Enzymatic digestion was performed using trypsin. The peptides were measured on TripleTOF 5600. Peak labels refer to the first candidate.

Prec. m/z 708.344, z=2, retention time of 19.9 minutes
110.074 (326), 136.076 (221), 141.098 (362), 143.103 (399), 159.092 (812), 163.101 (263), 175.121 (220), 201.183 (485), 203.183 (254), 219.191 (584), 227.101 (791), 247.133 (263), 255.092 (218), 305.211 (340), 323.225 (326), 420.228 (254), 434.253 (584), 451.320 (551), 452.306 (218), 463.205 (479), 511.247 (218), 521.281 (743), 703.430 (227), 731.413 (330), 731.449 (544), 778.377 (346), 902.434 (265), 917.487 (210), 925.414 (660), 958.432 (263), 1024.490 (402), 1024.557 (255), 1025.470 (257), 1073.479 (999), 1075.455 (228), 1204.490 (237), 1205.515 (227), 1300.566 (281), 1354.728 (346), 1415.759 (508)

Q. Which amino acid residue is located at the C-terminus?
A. It is proline (P).

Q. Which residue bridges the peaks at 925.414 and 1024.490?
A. The spacing of 99.076 matches valine (V), whose residue mass is 99.068.

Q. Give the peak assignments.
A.
b1	434.25
b4	778.38
b5	925.41
b6	1024.49
y2-H2O	227.10
cleaved tag	305.21

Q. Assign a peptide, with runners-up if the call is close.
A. [iTRAQ8plex]-ETENM[Oxidation]VFEP
Confidence: 95%
Also possible: -

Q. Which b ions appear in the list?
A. b1, b4, b5 and b6.

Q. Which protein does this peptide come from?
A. Cysteine synthase (Ahy_A09g044323, A0A445BK32), residues 317 to 325.

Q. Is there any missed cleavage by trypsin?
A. None were missed.

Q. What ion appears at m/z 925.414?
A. m/z 925.414, ion b5, the first 5 residues (ETENM), charge 1+.